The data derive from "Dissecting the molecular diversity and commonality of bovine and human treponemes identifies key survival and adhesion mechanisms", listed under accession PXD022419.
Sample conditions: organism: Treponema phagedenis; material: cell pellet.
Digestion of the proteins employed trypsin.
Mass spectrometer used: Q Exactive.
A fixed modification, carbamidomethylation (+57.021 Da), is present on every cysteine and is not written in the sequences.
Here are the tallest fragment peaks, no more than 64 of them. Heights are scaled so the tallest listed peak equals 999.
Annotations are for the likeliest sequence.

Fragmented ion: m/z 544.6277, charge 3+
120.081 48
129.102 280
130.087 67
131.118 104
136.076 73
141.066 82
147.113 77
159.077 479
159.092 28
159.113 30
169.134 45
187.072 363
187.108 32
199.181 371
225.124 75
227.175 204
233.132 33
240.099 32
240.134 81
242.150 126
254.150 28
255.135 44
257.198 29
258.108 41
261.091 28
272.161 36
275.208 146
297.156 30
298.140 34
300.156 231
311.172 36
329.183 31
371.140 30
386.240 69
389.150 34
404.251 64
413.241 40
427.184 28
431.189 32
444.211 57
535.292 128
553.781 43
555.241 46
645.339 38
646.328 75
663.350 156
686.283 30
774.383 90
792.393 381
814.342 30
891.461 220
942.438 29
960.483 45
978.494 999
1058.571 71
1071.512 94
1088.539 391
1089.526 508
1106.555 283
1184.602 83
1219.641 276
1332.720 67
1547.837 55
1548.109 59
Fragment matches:
147.113 → y1 +K
275.208 → y2 +K
404.251 → y3 +E
535.292 → y4 +M
663.350 → y5 +Q
792.393 → y6 +E
891.461 → y7 +V
978.494 → y8 +S
1106.555 → y9 +Q
553.781 → y9++
1219.641 → y10 +L
1332.720 → y11 +L
187.072 → b2 +DA
300.156 → b3 +L
413.241 → b4 +L
129.102 → y1-H2O
130.087 → y1-NH3
257.198 → y2-H2O
386.240 → y3-H2O
645.339 → y5-H2O
646.328 → y5-NH3
774.383 → y6-H2O
960.483 → y8-H2O
1088.539 → y9-H2O
1089.526 → y9-NH3
159.077 → a2
272.161 → a3
159.113 → int SV-CO
187.108 → int SV
199.181 → int LL-CO
227.175 → int LL
240.099 → int EQ-H2O
242.150 → int LQ
258.108 → int EQ
261.091 → int ME
311.172 → int LQS-H2O
329.183 → int LQS
371.140 → int EQM-H2O
389.150 → int EQM
444.211 → int QSVE
Peptide candidates:
#1 DALLLQSVEQMEKK (confidence 99%)
Modifications: none; Formula: C70H122N18O24S; Error: +0.8 ppm; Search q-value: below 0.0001; Neutral mass: 1630.861 Da; Stretches of unproven order: D1-A2